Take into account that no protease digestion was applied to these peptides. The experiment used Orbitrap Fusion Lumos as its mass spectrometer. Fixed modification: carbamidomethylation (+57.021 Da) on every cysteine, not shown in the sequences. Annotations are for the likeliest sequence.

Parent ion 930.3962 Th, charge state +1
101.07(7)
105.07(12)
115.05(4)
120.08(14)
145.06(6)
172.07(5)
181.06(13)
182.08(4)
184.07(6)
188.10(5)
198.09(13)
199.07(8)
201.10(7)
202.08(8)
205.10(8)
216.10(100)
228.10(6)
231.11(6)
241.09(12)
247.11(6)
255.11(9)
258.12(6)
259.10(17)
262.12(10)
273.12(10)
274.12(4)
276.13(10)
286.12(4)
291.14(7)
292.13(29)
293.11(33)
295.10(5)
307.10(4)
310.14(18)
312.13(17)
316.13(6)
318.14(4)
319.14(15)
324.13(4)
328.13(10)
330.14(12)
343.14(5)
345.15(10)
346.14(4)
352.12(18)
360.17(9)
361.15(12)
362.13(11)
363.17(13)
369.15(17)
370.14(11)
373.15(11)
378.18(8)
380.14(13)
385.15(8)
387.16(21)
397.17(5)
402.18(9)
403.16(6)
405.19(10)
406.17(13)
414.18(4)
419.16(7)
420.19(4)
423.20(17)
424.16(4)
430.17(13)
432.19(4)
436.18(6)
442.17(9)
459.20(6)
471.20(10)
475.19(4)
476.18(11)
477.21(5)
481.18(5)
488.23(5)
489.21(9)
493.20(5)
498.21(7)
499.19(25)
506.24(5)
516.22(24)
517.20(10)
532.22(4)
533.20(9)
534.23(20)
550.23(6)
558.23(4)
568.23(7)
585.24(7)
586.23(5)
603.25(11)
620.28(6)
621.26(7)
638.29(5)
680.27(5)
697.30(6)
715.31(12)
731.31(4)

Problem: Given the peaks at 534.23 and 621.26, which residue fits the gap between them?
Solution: Gap of 87.03 observed, consistent with residue mass 87.03 for serine (S).

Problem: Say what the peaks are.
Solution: 101.07 (imm Q), 120.08 (imm F), 172.07 (internal GGG), 182.08 (y1), 184.07 (internal GGS-18), 188.10 (a2), 202.08 (internal GGS), 216.10 (b2), 255.11 (internal GSQ-18), 259.10 (internal GGGS), 262.12 (internal FGG), 273.12 (internal GSQ), 292.13 (y2-18), 310.14 (y2), 319.14 (internal FGGG), 330.14 (internal GGSQ), 363.17 (b3), 397.17 (y3), 402.18 (b4-18), 403.16 (b4-17), 420.19 (b4), 436.18 (y4-18), 459.20 (b5-18), 477.21 (b5), 493.20 (y5-18), 506.24 (a6), 516.22 (b6-18), 517.20 (b6-17), 534.23 (b6), 550.23 (y6-18), 603.25 (b7-18), 621.26 (b7), 697.30 (y7-18), 715.31 (y7), 731.31 (b8-18)

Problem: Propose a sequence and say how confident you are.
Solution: SQFGGGSQY
Assignment confidence: 0.99